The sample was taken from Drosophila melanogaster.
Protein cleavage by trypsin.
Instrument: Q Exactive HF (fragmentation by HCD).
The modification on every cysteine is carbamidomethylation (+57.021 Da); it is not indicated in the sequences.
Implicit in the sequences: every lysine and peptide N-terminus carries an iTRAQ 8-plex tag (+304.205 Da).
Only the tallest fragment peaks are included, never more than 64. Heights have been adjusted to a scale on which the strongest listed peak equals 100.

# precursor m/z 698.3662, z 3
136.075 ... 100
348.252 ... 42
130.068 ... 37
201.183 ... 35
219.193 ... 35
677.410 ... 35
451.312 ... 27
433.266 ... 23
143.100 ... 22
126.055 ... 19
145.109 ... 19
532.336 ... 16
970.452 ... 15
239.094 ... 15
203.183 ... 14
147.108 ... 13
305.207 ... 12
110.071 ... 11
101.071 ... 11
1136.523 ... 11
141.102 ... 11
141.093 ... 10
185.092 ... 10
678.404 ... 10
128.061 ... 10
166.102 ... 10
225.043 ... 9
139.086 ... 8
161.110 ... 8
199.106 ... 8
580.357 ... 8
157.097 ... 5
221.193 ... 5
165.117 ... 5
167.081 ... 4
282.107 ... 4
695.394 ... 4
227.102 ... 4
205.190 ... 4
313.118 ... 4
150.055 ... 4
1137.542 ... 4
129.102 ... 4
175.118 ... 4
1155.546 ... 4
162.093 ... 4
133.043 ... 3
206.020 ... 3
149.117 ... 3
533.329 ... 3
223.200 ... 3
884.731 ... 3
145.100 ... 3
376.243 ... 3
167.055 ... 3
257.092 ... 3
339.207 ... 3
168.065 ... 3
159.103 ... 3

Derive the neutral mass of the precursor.
By the relation M = (m/z − 1.00728) × 3, M is 2092.077 Da.

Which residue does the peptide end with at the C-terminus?
It is lysine (K).

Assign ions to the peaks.
y1 451.312; y2 580.357; y3 677.410; y3++ 339.207; b1 433.266; b2 532.336; b3 695.394; b5 970.452; b7-H2O 1136.523; imm Q 101.071; imm C(cam) 133.043; imm Y 136.075; whole tag 305.207

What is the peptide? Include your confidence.
QVYCDPSYVPEK
Chance of being right: 0.99